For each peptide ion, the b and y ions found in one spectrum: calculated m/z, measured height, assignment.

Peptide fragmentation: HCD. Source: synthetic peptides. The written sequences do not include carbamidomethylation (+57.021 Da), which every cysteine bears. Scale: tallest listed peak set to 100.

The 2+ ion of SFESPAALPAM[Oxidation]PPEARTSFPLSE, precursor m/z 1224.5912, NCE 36
148.06 = 3 <y1>
235.11 = 37 <b2>
348.18 = 2 <y3>
364.15 = 32 <b3>
445.23 = 26 <y4>
451.18 = 17 <b4>
548.24 = 4 <b5>
592.30 = 7 <y5>
617.31 = 4 <y11^2+>
619.27 = 9 <b6>
665.84 = 6 <y12^2+>
690.31 = 21 <b7>
803.39 = 11 <b8>
823.40 = 2 <y15^2+>
936.48 = 6 <y8>
971.48 = 2 <b10>
1007.52 = 34 <y9>
1118.52 = 1 <b11>
1136.56 = 3 <y10>
1233.61 = 12 <y11>
1330.66 = 100 <y12>
1477.70 = 3 <y13>
1548.74 = 2 <y14>
1645.79 = 27 <y15>
1758.87 = 3 <y16>
1829.91 = 1 <y17>

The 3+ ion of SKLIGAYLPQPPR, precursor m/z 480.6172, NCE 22
175.12 = 1 <y1>
185.12 = 2 <y3^2+>
216.13 = 2 <b2>
272.17 = 1 <y2>
297.67 = 85 <y5^2+>
329.22 = 1 <b3>
354.21 = 5 <y6^2+>
367.22 = 6 <b7^2+>
369.22 = 28 <y3>
423.76 = 5 <b8^2+>
442.30 = 3 <b4>
471.26 = 1 <y8^2+>
472.28 = 1 <b9^2+>
497.28 = 6 <y4>
536.31 = 2 <b10^2+>
556.32 = 1 <y10^2+>
570.36 = 9 <b6>
594.34 = 100 <y5>
707.42 = 2 <y6>
733.42 = 58 <b7>
846.51 = 36 <b8>
870.48 = 1 <y7>
1071.62 = 1 <b10>

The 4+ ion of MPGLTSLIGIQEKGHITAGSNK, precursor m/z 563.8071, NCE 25
147.11 = 6 <y1>
229.10 = 5 <b2>
261.16 = 3 <y2>
345.69 = 6 <y7^2+>
399.21 = 4 <b4>
405.21 = 6 <y4>
423.89 = 3 <y12^3+>
461.58 = 3 <y13^3+>
476.25 = 8 <y5>
480.59 = 13 <y14^3+>
518.29 = 9 <y15^3+>
521.62 = 10 <b15^3+>
555.98 = 3 <y16^3+>
559.31 = 29 <b16^3+>
571.30 = 10 <y11^2+>
577.29 = 22 <y6>
584.99 = 10 <y17^3+>
587.29 = 4 <b6>
592.99 = 5 <b17^3+>
618.67 = 19 <y18^3+>
635.33 = 20 <y12^2+>
675.38 = 43 <y20^3+>
691.87 = 9 <y13^2+>
700.37 = 19 <b7>
702.71 = 4 <b21^3+>
707.73 = 100 <y21^3+>
720.38 = 54 <y14^2+>
776.93 = 14 <y15^2+>
781.92 = 14 <b15^2+>
870.48 = 6 <b9>
876.98 = 4 <y17^2+>
927.51 = 4 <y18^2+>

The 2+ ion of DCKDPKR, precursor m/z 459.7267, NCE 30
175.12 = 29 <y1>
258.15 = 3 <y4^2+>
276.06 = 17 <b2>
322.20 = 10 <y5^2+>
400.27 = 100 <y3>
402.21 = 94 <y6^2+>
404.16 = 12 <b3>
515.29 = 40 <y4>
519.19 = 33 <b4>
643.39 = 43 <y5>

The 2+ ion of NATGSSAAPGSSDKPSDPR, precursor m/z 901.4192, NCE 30
175.12 = 3 <y1>
186.09 = 2 <b2>
272.17 = 85 <y2>
571.28 = 4 <y5>
589.26 = 2 <b7>
660.29 = 4 <b8>
699.38 = 4 <y6>
808.88 = 2 <y17^2+>
901.40 = 100 <b11>
1142.54 = 23 <y11>
1213.58 = 5 <y12>
1284.62 = 2 <y13>
1371.65 = 2 <y14>
1515.70 = 1 <y16>
1530.67 = 23 <b17>

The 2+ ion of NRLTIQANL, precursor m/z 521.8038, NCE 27
132.10 = 20 <y1>
246.14 = 33 <y2>
271.15 = 10 <b2>
299.69 = 5 <b5^2+>
317.18 = 10 <y3>
363.72 = 30 <b6^2+>
384.24 = 11 <b3>
399.24 = 21 <b7^2+>
445.24 = 5 <y4>
456.26 = 4 <b8^2+>
485.28 = 33 <b4>
598.37 = 84 <b5>
726.43 = 100 <b6>
797.46 = 96 <b7>
911.51 = 34 <b8>

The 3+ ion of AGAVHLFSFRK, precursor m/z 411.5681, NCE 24
129.07 = 8 <b2>
147.11 = 2 <y1>
200.10 = 2 <b3>
218.62 = 1 <b5^2+>
269.16 = 1 <y4^2+>
275.16 = 1 <b6^2+>
299.17 = 1 <b4>
303.21 = 1 <y2>
342.70 = 1 <y5^2+>
392.21 = 1 <b8^2+>
399.24 = 3 <y6^2+>
436.23 = 2 <b5>
450.28 = 2 <y3>
467.77 = 15 <y7^2+>
517.30 = 16 <y8^2+>
537.31 = 5 <y4>
549.31 = 1 <b6>
552.82 = 35 <y9^2+>
581.33 = 100 <y10^2+>
684.38 = 5 <y5>
797.47 = 4 <y6>
934.53 = 1 <y7>

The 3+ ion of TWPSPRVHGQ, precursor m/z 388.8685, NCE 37
147.08 = 17 <y1>
204.10 = 17 <y2>
288.13 = 10 <b2>
341.16 = 27 <y3>
347.19 = 11 <y6^2+>
390.71 = 8 <y7^2+>
439.24 = 11 <y8^2+>
440.23 = 3 <y4>
596.33 = 10 <y5>
693.38 = 100 <y6>
780.41 = 73 <y7>
877.46 = 10 <y8>

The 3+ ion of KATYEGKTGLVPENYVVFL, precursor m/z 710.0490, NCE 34
132.10 = 30 <y1>
200.14 = 6 <b2>
279.17 = 100 <y2>
301.19 = 5 <b3>
378.24 = 3 <y3>
464.25 = 4 <b4>
525.28 = 2 <b10^2+>
574.82 = 13 <b11^2+>
593.29 = 8 <b5>
623.35 = 2 <b12^2+>
650.31 = 3 <b6>
687.87 = 10 <b13^2+>
744.89 = 44 <b14^2+>
778.41 = 5 <b7>
826.42 = 52 <b15^2+>
875.95 = 24 <b16^2+>
925.49 = 5 <b17^2+>
1000.52 = 2 <y18^2+>
1049.56 = 5 <b10>
1148.63 = 26 <b11>

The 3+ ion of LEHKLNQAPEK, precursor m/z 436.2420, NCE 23
147.11 = 11 <y1>
243.13 = 19 <b2>
276.16 = 1 <y2>
286.66 = 1 <y5^2+>
311.19 = 1 <b5^2+>
343.68 = 1 <y6^2+>
368.21 = 1 <b6^2+>
373.21 = 12 <y3>
380.19 = 2 <b3>
400.22 = 7 <y7^2+>
432.24 = 3 <b7^2+>
444.25 = 7 <y4>
464.27 = 8 <y8^2+>
467.76 = 7 <b8^2+>
508.29 = 2 <b4>
516.29 = 2 <b9^2+>
532.80 = 100 <y9^2+>
572.30 = 4 <y5>
580.81 = 22 <b10^2+>
597.32 = 25 <y10^2+>
686.35 = 2 <y6>
799.43 = 3 <y7>
927.53 = 1 <y8>
934.51 = 2 <b8>